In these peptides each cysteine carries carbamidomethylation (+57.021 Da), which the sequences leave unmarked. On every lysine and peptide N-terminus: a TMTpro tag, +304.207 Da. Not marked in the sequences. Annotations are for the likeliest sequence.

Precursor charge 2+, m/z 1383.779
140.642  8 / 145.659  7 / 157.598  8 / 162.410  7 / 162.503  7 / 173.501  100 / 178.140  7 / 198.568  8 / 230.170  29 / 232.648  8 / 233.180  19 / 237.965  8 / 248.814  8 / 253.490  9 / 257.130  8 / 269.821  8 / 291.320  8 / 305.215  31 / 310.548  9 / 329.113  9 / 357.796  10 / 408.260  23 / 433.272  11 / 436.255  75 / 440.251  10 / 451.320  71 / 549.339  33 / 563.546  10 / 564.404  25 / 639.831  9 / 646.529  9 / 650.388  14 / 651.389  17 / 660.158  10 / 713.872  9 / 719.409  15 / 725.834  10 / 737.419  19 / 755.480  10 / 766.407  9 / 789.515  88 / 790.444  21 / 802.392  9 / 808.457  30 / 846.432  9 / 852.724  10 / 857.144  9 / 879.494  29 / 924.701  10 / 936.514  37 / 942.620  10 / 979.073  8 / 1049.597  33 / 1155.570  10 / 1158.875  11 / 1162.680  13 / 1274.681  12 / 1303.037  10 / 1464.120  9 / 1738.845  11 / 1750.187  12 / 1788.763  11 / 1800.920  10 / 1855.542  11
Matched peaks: 451.32 y1 +K, 564.40 y2 +L, 789.52 y4 +PQ, 436.26 b1 +M, 549.34 b2 +I, 650.39 b3 +T, 737.42 b4 +S, 808.46 b5 +A, 879.49 b6 +A, 936.51 b7 +G, 1049.60 b8 +I, 1162.68 b9 +I, 719.41 b4-H2O, 790.44 b5-H2O, 408.26 a1, 305.22 tag ion
Ranking:
  MITSAAGIISLLDEEEPQLK	very high, 99%
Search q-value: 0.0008
Protein's organism: Rattus norvegicus

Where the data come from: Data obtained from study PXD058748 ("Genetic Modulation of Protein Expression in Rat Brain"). Sample source (organism): Rattus norvegicus. Conditions of this sample: material: whole brain. Proteolytic enzyme: trypsin. Acquisition details: instrument Orbitrap Fusion, fragmentation HCD.